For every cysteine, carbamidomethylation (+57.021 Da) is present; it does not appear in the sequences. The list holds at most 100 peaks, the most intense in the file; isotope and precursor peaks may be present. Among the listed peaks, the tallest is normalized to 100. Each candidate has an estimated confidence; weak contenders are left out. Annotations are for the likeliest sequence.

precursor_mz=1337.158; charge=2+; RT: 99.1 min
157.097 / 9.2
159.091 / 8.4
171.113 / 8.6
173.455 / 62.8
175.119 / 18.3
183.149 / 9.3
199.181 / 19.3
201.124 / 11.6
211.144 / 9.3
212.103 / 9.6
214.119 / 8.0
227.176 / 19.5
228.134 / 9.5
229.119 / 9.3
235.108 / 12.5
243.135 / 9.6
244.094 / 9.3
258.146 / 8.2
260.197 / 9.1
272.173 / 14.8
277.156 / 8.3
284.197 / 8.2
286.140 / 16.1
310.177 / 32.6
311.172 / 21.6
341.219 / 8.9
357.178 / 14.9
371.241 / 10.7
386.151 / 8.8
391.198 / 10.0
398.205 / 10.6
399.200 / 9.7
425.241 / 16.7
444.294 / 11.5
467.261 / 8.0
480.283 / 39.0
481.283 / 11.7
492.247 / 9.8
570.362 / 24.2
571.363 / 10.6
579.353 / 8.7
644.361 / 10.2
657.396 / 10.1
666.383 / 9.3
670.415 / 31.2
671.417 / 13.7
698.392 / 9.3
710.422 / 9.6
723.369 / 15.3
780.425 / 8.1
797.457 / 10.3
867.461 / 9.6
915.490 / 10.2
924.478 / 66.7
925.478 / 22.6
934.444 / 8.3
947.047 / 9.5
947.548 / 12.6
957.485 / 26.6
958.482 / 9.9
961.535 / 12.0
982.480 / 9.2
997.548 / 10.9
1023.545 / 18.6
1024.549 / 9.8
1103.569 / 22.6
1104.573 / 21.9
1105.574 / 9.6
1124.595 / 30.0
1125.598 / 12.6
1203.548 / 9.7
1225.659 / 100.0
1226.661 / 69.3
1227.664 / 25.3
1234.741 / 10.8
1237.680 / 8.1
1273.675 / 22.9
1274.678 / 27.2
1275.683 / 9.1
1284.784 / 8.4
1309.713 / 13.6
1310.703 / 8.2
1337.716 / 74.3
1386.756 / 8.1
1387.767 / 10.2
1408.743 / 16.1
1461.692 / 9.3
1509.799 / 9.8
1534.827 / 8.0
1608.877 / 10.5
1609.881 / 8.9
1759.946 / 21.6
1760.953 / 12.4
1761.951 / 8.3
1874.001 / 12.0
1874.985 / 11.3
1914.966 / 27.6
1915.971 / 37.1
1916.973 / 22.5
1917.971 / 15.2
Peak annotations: 310.177: y2 | 480.283: y4 | 579.353: y5 | 666.383: y6 | 780.425: y7 | 867.461: y8 | 924.478: y9 | 1023.545: y10 | 1124.595: y11 | 1237.680: y12 | 1408.743: y14 | 1509.799: y15 | 171.113: b2 | 934.444: b10 | 258.146: internal-TVG | 481.283: y4 isotope | 925.478: y9 isotope | 1024.549: y10 isotope | 1125.598: y11 isotope
Putative IDs: {"GIFSMGAGNVETTGNITVGSNSVGIYK": 0.99}
Calculated mass: 2672.3116 Da | Share of listed intensity explained: 20% | Backbone bonds with an ion: 14 of 26 | Source protein: Outer membrane autotransporter barrel domain protein (HMPREF0397_1639, D5REK4) | Organism: Fusobacterium nucleatum | Observed mass: 2672.301 Da

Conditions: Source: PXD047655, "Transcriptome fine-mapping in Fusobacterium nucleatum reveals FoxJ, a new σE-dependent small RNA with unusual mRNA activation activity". Sample from Fusobacterium nucleatum subsp. nucleatum ATCC 23726. Protease for the digest: trypsin. MS/MS on Orbitrap Fusion, fragmentation by HCD.